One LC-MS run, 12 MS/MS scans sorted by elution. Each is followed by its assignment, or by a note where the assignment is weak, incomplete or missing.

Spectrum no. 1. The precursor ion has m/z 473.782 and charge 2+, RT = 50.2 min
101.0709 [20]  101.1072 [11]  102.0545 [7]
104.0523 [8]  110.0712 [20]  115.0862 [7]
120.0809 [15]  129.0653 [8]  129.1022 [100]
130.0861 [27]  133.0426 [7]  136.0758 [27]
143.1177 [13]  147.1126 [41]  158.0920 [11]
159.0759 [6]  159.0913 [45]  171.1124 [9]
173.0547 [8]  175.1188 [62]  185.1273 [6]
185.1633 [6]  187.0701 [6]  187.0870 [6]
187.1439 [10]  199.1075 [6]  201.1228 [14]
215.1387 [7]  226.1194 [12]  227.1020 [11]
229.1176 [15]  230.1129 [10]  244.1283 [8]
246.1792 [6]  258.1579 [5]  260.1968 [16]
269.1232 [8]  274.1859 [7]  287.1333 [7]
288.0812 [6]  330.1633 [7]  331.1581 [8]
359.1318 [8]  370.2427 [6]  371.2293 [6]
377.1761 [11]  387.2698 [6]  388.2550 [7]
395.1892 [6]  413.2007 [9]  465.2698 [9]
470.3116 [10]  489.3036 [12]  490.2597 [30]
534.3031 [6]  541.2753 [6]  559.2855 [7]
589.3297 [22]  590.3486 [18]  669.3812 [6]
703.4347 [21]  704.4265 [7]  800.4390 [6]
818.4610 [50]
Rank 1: KDLTTQLK, probability 99%
Intensity explained: 43%
Bond coverage: 7 of 7
Protein match: Periplasmic tricarboxylate binding receptor (TctC) (tctC, Q1LHF5)
Protein positions: 141-148
Termini: one end was not made by the enzyme
Peak assignments: imm(Q) at 101.0709, a1+ at 101.1072, y1-H2O+ at 129.1022, y1-NH3+ at 130.0861, y1+ at 147.1126, b2-H2O+ at 226.1194, b2-NH3+ at 227.1020, b2+ at 244.1283, y2+ at 260.1968, internal DLT at 330.1633, internal TTQ at 331.1581, y3-H2O+ at 370.2427, y3-NH3+ at 371.2293, y3+ at 388.2550, precursor-NH3++ at 465.2698, y4+ at 489.3036, y5+ at 590.3486, y6+ at 703.4347, y7+ at 818.4610

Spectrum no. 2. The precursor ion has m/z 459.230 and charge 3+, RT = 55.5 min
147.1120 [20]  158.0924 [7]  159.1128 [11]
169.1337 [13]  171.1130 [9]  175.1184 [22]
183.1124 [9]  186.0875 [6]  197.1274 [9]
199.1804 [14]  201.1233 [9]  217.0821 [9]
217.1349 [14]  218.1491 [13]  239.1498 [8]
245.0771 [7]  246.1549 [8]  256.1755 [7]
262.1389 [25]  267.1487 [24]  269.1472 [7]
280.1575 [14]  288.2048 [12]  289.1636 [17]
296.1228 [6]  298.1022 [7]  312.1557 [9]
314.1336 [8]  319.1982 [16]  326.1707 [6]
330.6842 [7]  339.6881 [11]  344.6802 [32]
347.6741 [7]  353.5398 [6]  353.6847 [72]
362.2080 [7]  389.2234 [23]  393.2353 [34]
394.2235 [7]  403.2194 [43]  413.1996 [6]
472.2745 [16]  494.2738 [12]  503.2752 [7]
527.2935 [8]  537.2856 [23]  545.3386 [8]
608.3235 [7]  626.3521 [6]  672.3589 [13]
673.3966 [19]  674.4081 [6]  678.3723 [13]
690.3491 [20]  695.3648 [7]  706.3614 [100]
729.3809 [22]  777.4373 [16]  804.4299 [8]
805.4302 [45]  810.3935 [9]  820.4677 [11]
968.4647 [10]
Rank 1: FFLGTDSAPH[+57.0215]AR, probability 40%
Peak assignments: y1-NH3+ at 158.0924, y1+ at 175.1184, y2+ at 246.1549, a2+ at 267.1487, y4++ at 269.1472, y4+ at 537.2856, y5+ at 608.3235, y6+ at 695.3648, y7+ at 810.3935, y9+ at 968.4647

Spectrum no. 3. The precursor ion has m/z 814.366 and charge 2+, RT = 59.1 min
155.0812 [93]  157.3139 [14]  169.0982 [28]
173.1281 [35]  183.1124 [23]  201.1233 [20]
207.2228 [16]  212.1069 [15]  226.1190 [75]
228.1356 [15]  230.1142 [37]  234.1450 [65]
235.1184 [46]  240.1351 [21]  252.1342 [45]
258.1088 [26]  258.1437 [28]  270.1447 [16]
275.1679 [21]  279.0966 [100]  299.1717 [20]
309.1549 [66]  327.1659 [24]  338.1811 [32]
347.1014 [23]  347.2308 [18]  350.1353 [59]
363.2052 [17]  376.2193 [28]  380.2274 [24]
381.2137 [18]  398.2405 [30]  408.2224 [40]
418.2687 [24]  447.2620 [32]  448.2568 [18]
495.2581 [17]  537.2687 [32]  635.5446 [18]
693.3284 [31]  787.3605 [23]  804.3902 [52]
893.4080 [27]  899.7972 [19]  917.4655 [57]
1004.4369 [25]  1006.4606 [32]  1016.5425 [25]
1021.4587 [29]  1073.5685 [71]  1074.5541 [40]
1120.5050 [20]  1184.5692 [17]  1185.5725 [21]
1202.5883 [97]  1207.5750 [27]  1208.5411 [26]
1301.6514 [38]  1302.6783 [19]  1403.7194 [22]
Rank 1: YDAASVQEAC[+57.0215]DAISK, probability 99%
Intensity explained: 27%
Bond coverage: 9 of 14
Protein match: Phospho-2-dehydro-3-deoxyheptonate aldolase (aroG, Q1LPQ1)
Protein positions: 241-255
Termini: one end was not made by the enzyme
Peak assignments: internal AAS at 230.1142, y2+ at 234.1450, internal ASV-H2O at 240.1351, internal DAA at 258.1088, internal ASV at 258.1437, b2+ at 279.0966, internal AC[+57.0215]D at 347.1014, y3+ at 347.2308, b3+ at 350.1353, y4+ at 418.2687, y6+ at 693.3284, y8+ at 893.4080, y9-NH3+ at 1004.4369, y9+ at 1021.4587, y11+ at 1207.5750

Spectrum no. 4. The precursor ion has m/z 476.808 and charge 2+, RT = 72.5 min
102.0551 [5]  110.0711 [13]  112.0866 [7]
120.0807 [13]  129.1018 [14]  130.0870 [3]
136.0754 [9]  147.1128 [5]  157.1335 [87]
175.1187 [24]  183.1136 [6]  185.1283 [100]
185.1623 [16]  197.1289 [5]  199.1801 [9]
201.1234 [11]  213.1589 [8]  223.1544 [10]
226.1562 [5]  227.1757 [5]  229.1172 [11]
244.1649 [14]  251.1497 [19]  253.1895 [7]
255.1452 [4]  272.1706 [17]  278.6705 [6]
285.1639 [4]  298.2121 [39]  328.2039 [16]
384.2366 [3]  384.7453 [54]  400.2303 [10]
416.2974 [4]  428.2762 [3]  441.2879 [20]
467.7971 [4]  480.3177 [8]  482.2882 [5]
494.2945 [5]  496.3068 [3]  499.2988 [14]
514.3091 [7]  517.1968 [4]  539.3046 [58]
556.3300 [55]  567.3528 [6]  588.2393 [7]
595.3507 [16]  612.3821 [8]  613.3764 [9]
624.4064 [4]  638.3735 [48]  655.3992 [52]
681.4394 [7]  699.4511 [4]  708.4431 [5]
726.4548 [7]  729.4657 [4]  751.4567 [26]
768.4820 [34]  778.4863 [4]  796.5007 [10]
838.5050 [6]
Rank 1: ALLVGARPR, probability 99%
Intensity explained: 69%
Bond coverage: 7 of 8
Protein match: Malate dehydrogenase (mdh, Q1LKG0)
Protein positions: 85-93
Termini: one end was not made by the enzyme
Peak assignments: imm(R-NH3) at 112.0866, a2+ at 157.1335, y1+ at 175.1187, b2+ at 185.1283, internal LL-CO at 199.1801, internal LV at 213.1589, internal LL at 227.1757, y2-NH3+ at 255.1452, y2+ at 272.1706, y5++ at 278.6705, internal GAR at 285.1639, b3+ at 298.2121, y6++ at 328.2039, internal VGAR at 384.2366, y7++ at 384.7453, y3+ at 428.2762, y8++ at 441.2879, precursor-H2O++ at 467.7971, y4-NH3+ at 482.2882, y5-NH3+ at 539.3046, y5+ at 556.3300, y6-NH3+ at 638.3735, y6+ at 655.3992, b7+ at 681.4394, y7-NH3+ at 751.4567, y7+ at 768.4820, b8+ at 778.4863

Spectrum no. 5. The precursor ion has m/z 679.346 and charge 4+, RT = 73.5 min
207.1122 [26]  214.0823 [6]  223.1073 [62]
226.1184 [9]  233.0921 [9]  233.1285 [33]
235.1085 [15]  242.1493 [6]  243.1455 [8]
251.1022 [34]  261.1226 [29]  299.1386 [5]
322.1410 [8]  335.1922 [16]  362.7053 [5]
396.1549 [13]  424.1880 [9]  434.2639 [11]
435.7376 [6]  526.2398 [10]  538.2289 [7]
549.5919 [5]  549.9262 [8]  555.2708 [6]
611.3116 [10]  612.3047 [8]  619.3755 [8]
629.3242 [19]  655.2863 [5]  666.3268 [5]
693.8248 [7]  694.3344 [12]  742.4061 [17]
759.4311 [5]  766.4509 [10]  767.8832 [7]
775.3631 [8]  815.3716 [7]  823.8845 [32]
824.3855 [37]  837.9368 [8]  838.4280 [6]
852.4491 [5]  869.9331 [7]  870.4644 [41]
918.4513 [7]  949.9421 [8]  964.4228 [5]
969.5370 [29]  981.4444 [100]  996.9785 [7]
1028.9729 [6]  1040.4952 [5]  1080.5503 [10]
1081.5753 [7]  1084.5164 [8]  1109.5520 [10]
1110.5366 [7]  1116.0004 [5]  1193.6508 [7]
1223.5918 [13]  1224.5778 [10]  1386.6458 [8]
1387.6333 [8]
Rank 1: KVGAN[+0.9840]ASLQVVPYYNKPTQEGMYR, probability 90%
Intensity explained: 58%
Bond coverage: 12 of 23
Protein match: 4-hydroxy-tetrahydrodipicolinate synthase (dapA, Q1LPH2)
Protein positions: 96-119
Peak assignments: internal PY-CO at 233.1285, internal LQ at 242.1493, internal NK at 243.1455, internal PY at 261.1226, b8-H2O++ at 362.7053, internal PYY at 424.1880, b9++ at 435.7376, y4+ at 526.2398, internal PYYN at 538.2289, y13+++ at 549.5919, y13+++ isotope at 549.9262, y9++ at 555.2708, b7-H2O+ at 611.3116, y10++ at 612.3047, b7+ at 629.3242, y5+ at 655.2863, internal PYYNK at 666.3268, y11++ at 693.8248, b8+ at 742.4061, y12++ at 775.3631, y13-NH3++ at 815.3716, y13++ at 823.8845, y13++ isotope at 824.3855, b9-H2O+ at 852.4491, b9+ at 870.4644, y8-NH3+ at 964.4228, b10+ at 969.5370, y8+ at 981.4444, y9+ at 1109.5520, y10+ at 1223.5918, y11+ at 1386.6458

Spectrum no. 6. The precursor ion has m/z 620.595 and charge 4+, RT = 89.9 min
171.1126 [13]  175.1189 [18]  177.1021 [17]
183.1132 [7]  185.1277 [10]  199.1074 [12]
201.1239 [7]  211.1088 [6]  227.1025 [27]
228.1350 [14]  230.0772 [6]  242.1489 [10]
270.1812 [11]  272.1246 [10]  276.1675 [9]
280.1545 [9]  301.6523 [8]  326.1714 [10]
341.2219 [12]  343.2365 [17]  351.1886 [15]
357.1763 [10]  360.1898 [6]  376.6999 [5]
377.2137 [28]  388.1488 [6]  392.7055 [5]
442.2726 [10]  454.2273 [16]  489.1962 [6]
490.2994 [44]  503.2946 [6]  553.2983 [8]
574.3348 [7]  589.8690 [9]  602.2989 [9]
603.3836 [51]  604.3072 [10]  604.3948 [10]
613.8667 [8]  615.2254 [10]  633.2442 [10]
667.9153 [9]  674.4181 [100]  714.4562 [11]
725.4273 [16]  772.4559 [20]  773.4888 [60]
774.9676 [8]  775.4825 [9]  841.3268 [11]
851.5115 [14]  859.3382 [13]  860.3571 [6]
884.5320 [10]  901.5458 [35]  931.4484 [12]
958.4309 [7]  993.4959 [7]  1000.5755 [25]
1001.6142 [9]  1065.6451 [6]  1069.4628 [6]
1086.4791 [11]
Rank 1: FK[+57.0215]GDVPTEVDGVLTLHGVSKPVK, probability 60% / [+57.0215]-FKGDVPTEVDGVLTLHGVSKPVK, probability 5% / FKGD[+57.0215]VPTEVDGVLTLHGVSKPVK, probability 5%
Too few site-determining ions to place the modification firmly.
Peak assignments (best match): y3+ at 343.2365, b6++ at 351.1886, b7-H2O++ at 392.7055, y11++ at 589.8690, b5+ at 604.3072, y13++ at 667.9153, y7+ at 714.4562, y14++ at 725.4273, y15++ at 774.9676, y8+ at 851.5115, b8+ at 931.4484, y10+ at 1065.6451

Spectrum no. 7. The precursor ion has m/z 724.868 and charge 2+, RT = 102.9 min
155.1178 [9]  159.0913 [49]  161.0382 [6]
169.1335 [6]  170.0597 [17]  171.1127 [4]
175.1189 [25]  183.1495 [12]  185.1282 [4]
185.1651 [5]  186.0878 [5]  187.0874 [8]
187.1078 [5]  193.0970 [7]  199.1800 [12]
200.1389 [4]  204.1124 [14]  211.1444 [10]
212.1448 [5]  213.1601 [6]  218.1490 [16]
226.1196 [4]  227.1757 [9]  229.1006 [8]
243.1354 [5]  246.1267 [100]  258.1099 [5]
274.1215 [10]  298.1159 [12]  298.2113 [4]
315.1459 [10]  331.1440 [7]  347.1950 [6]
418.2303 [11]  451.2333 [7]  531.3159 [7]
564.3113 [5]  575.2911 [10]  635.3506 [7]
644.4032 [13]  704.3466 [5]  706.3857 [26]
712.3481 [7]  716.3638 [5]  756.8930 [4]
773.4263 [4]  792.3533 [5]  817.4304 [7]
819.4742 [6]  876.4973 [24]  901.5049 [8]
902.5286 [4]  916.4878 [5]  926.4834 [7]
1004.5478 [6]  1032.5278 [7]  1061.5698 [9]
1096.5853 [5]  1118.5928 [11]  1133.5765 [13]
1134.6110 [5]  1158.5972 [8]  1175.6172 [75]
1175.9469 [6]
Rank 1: C[+57.0215]IGGGQGIAAIFER, probability 99%
Intensity explained: 47%
Bond coverage: 11 of 13
Protein match: Acetyl-CoA acetyltransferase (bktB, Q1LNN1)
Protein positions: 380-393
Termini: one end was not made by the enzyme
Peak assignments: internal IG at 171.1127, y1+ at 175.1189, internal IA at 185.1282, internal GQ at 186.0878, a2+ at 246.1267, b2+ at 274.1215, b3+ at 331.1440, y3+ at 451.2333, y4+ at 564.3113, y5+ at 635.3506, y6+ at 706.3857, precursor-NH3++ at 716.3638, y7+ at 819.4742, y8+ at 876.4973, y9+ at 1004.5478, y10+ at 1061.5698, y11+ at 1118.5928, y12-NH3+ at 1158.5972, y12+ at 1175.6172

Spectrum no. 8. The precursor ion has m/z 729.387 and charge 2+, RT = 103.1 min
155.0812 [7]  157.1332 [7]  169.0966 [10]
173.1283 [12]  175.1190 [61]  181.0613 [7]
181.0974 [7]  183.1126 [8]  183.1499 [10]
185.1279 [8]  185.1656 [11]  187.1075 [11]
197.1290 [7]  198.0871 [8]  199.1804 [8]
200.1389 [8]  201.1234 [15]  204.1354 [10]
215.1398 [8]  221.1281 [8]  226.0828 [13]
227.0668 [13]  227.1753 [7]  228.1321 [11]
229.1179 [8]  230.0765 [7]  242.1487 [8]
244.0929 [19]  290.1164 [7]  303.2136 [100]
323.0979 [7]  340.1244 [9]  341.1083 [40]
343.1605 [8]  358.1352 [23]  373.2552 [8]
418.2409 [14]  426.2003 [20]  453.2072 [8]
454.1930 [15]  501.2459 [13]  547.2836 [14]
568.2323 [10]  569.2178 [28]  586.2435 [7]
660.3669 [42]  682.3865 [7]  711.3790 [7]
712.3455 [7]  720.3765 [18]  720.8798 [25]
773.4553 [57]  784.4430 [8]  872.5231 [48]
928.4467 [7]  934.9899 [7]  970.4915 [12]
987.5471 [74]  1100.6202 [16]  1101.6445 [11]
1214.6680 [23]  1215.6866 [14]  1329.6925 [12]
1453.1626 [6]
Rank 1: QDNLDVLLEDKR, probability 90%
Intensity explained: 73%
Bond coverage: 11 of 11
Protein match: Shikimate dehydrogenase (NADP(+)) (aroE, Q1LIV0)
Protein positions: 127-138
Termini: one end was not made by the enzyme
Peak assignments: y1+ at 175.1190, internal LL-CO at 199.1804, internal NL-CO at 200.1389, internal LD-CO at 201.1234, b2-H2O+ at 226.0828, b2-NH3+ at 227.0668, internal LL at 227.1753, internal NL at 228.1321, internal LD at 229.1179, internal DN at 230.0765, b2+ at 244.0929, y2+ at 303.2136, b3-H2O+ at 340.1244, b3-NH3+ at 341.1083, internal DNL at 343.1605, b3+ at 358.1352, y3+ at 418.2409, b4-H2O+ at 453.2072, b4-NH3+ at 454.1930, y4+ at 547.2836, b5-H2O+ at 568.2323, b5-NH3+ at 569.2178, b5+ at 586.2435, y5+ at 660.3669, precursor-H2O++ at 720.3765, precursor-H2O++ isotope at 720.8798, y6+ at 773.4553, y7+ at 872.5231, y8+ at 987.5471, y9+ at 1100.6202, y10+ at 1214.6680, y11+ at 1329.6925

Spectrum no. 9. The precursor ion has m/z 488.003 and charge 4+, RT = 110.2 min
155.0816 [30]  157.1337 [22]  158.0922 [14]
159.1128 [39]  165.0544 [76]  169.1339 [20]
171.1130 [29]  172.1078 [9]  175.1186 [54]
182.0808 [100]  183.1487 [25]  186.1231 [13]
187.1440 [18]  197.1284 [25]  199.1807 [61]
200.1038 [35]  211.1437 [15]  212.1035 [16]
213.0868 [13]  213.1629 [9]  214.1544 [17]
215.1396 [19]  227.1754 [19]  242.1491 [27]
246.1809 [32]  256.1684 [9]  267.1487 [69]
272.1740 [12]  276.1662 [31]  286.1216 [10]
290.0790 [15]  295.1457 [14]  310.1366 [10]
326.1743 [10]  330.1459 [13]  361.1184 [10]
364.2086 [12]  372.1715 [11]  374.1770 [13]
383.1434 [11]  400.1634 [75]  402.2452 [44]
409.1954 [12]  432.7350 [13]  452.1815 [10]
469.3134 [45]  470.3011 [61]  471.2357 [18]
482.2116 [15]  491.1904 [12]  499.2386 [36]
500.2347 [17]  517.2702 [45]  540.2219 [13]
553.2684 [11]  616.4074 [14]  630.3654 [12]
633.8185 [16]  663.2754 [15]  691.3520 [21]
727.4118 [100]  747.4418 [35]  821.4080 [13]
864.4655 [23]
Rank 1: GLAQEIAC[+57.0215]EIHPLN[+0.9840]NLR, probability 98%
Intensity explained: 26%
Bond coverage: 9 of 16
Protein match: Maleylacetoacetate isomerase (maiA, Q1LRR0)
Protein positions: 97-113
Peak assignments: y1-NH3+ at 158.0922, b2+ at 171.1130, y1+ at 175.1186, a3+ at 214.1544, b3+ at 242.1491, internal AC[+57.0215]E at 361.1184, y6++ at 364.2086, y3+ at 402.2452, y7++ at 432.7350, y4+ at 517.2702, internal C[+57.0215]EIH at 540.2219, y5+ at 630.3654, y10++ at 633.8185, y6+ at 727.4118, y7+ at 864.4655

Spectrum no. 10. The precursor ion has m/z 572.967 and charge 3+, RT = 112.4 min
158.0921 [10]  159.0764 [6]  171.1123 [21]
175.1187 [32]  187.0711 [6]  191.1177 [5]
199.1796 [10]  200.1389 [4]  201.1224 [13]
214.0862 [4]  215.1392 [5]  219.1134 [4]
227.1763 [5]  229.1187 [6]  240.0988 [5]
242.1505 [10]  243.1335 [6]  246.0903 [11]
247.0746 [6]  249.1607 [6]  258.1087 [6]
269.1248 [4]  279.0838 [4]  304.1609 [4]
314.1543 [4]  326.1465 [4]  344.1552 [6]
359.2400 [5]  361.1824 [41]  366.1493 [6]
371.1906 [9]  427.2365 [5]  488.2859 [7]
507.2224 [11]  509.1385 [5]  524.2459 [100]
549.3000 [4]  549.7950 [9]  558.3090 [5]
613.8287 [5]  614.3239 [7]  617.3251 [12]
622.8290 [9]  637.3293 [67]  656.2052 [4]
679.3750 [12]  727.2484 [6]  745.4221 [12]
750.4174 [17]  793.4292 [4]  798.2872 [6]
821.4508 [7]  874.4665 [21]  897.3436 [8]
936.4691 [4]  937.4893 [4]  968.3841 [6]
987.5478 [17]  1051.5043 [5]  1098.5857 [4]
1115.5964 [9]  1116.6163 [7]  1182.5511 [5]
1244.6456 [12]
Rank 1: MN[+0.9840]IIEQIEKEEIAR, probability 98%
Intensity explained: 31%
Bond coverage: 12 of 13
Protein match: Large ribosomal subunit protein bL19 (rplS, Q1LQD9)
Protein positions: 1-14
Peak assignments: y1-NH3+ at 158.0921, y1+ at 175.1187, b2+ at 247.0746, y3+ at 359.2400, internal IEQ at 371.1906, y4+ at 488.2859, y9-H2O++ at 549.3000, y9-NH3++ at 549.7950, y9++ at 558.3090, y10-H2O++ at 613.8287, y10-NH3++ at 614.3239, y5+ at 617.3251, y10++ at 622.8290, y11++ at 679.3750, y6+ at 745.4221, y13++ at 793.4292, y7+ at 874.4665, y8+ at 987.5478, y9-NH3+ at 1098.5857, y9+ at 1115.5964, y10+ at 1244.6456

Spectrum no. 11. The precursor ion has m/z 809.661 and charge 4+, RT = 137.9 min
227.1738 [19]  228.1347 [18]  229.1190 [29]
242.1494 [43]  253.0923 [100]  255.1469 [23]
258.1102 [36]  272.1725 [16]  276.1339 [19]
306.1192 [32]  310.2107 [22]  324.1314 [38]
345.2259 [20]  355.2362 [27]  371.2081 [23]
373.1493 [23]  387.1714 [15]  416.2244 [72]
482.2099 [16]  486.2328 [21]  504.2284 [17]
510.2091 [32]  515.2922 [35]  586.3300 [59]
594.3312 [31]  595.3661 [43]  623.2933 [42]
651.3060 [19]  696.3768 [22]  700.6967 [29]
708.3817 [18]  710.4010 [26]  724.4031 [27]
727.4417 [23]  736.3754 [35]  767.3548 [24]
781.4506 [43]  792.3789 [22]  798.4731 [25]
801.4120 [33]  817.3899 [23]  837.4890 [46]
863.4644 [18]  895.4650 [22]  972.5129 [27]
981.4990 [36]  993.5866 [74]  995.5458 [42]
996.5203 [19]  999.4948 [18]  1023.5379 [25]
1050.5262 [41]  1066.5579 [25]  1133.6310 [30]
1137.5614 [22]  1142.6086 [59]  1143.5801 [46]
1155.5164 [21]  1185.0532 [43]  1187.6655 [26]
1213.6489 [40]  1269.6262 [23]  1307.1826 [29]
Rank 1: HDAWIIVDDAHGFGVLGEN[+0.9840]GHGVLEHLGLR isolated at M+1, probability 80% / HDAWIIVDDAHGFGVLGENGHGVLEHLGLR isolated at M+2, probability 5%
Either deamidation, or the instrument picked a heavier isotope.
Protein match: 8-amino-7-oxononanoate synthase (bioF, Q1LS75)
Protein positions: 205-234
Peak assignments (best match): b2+ at 253.0923, b3-H2O+ at 306.1192, b3+ at 324.1314, y3+ at 345.2259, internal AWI at 371.2081, internal DAW at 373.1493, a4+ at 482.2099, internal DAWI at 486.2328, b4+ at 510.2091, y11++ at 594.3312, y5+ at 595.3661, b5+ at 623.2933, a6+ at 708.3817, y6+ at 724.4031, b6+ at 736.3754, y15++ at 801.4120, b15++ at 817.3899, y7+ at 837.4890, y19-H2O++ at 972.5129, y19++ at 981.4990, y9+ at 993.5866, y11+ at 1187.6655

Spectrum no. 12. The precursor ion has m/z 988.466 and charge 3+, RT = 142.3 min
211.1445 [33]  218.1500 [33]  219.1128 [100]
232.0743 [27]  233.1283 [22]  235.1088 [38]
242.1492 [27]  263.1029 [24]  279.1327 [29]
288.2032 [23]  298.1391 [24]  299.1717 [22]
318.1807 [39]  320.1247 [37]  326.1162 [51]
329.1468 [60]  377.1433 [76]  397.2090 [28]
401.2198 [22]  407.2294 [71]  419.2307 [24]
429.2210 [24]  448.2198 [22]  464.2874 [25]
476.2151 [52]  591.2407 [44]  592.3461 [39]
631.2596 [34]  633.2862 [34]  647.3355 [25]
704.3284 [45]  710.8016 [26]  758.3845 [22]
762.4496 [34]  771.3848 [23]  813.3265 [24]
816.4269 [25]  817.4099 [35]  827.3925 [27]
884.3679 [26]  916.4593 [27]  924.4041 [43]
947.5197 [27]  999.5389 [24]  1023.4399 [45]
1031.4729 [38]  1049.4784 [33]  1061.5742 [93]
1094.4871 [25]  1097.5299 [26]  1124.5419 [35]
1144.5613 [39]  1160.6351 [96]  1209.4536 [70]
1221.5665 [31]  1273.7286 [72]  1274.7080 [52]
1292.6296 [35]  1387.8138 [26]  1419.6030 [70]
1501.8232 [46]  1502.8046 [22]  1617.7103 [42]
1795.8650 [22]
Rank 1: AFVTLDEGDTLLAPTPIGEEC[+57.0215]THVAC[+57.0215]F, probability 90%
Intensity explained: 27%
Bond coverage: 11 of 26
Protein match: DNA topoisomerase 4 subunit A (parC, Q1LKD0)
Protein positions: 652-678
Termini: one end was not made by the enzyme
Peak assignments: b2+ at 219.1128, b3+ at 318.1807, y2+ at 326.1162, internal PIGE at 397.2090, b4-H2O+ at 401.2198, b4+ at 419.2307, y5+ at 633.2862, b6+ at 647.3355, b7-H2O+ at 758.3845, b10-H2O+ at 1031.4729, b10+ at 1049.4784, y20++ at 1094.4871, b11-H2O+ at 1144.5613, y10+ at 1209.4536, y12+ at 1419.6030, y14+ at 1617.7103

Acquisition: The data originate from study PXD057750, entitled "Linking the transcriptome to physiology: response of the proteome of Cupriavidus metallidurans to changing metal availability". Taxon: Cupriavidus metallidurans CH34. Conditions of this sample: medium: Tris-buffered mineral salt medium with sodium gluconate. The digestion used trypsin. Run on Orbitrap Exploris 480, fragmented with HCD.